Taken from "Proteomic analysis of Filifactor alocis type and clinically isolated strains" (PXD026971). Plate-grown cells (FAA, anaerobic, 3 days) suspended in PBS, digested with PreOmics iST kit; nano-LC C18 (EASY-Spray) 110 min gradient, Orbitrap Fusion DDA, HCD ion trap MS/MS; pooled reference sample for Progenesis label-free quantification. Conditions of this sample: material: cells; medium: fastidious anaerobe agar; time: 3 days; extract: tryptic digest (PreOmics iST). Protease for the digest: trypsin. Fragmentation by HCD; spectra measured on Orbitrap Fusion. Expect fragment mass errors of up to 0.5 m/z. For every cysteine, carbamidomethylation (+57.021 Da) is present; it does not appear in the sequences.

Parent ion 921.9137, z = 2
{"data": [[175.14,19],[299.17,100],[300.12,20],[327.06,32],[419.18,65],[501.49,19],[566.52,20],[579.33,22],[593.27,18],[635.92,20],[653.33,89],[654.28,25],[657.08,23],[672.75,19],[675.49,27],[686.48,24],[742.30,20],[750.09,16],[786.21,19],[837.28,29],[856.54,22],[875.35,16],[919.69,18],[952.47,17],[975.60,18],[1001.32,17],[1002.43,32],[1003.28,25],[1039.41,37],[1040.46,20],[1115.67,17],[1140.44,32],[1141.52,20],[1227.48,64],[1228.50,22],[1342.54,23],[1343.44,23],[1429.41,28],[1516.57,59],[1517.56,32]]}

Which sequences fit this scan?
YYSSDSTSDAISFPFR [0.99]

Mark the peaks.
299.17 (a2) | 653.33 (y5) | 419.18 (y3) | 1227.48 (y11) | 1516.57 (y14) | 1039.41 (y9) | 327.06 (b2) | 1517.56 (y14 isotope) | 1140.44 (y10) | 837.28 (y7) | 1429.41 (y13) | 654.28 (y5 isotope) | 1343.44 (y12 isotope) | 1342.54 (y12) | 1228.50 (y11 isotope) | 1040.46 (y9 isotope) | 1141.52 (y10 isotope) | 786.21 (b7-H2O) | 175.14 (y1) | 952.47 (y8)

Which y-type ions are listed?
y1, y3, y5, y7, y8, y9, y10, y11, y12, y13 and y14.

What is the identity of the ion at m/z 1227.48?
For m/z 1227.48, the assignment is y11: the last 11 residues (STSDAISFPFR), charge 1+.